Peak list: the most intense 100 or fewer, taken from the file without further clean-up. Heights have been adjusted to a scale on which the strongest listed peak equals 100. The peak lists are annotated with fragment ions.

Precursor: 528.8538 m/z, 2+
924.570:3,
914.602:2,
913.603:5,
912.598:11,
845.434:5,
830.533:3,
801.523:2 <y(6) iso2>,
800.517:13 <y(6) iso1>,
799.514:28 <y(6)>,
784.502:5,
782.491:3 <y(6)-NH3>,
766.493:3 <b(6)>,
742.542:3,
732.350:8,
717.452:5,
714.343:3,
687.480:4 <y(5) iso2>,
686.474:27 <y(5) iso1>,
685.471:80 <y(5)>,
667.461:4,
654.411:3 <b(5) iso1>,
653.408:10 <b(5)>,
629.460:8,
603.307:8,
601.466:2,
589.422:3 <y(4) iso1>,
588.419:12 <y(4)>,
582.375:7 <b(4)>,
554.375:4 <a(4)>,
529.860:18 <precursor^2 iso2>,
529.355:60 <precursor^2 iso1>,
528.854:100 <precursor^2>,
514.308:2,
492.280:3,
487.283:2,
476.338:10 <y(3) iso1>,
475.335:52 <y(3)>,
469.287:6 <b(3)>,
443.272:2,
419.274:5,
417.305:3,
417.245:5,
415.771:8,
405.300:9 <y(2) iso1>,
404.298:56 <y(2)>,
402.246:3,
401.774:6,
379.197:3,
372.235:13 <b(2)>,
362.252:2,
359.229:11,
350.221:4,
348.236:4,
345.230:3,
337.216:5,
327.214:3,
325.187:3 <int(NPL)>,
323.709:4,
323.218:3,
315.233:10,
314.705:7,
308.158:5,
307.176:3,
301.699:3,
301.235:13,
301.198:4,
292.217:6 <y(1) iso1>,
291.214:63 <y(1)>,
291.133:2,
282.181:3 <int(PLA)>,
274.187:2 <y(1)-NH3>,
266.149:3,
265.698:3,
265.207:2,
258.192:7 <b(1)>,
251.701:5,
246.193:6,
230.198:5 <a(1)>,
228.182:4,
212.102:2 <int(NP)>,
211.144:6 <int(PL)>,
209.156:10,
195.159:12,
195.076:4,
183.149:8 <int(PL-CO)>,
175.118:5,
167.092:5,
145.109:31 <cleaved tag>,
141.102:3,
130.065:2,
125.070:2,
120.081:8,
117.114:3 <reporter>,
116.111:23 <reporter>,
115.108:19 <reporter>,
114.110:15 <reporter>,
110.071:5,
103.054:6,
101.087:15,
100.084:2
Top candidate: [+144.1021]-INPLALK[+144.1021]
Probability correct: 0.99
Molecular formula: C44[13C]6H89N11[15N]2O11; Calculated monoisotopic mass: 1055.6947 Da; Mass error: -1.5 ppm; Intensity explained: 70%; Bonds covered: 6 of 6; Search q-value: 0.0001; From protein: Apolipoprotein B-100 (APOB, P04114); Taxon: Homo sapiens; Neutral mass: 1055.693 Da; Order taken from the database: none

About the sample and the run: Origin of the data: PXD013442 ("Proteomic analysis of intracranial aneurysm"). Derived from Homo sapiens. Sample conditions: material: brain vessel tissue; groups in itraq mix: control and three intracranial aneurysm subgroups (pooled). The enzyme used for digestion was trypsin. These are HCD spectra acquired on LTQ Orbitrap.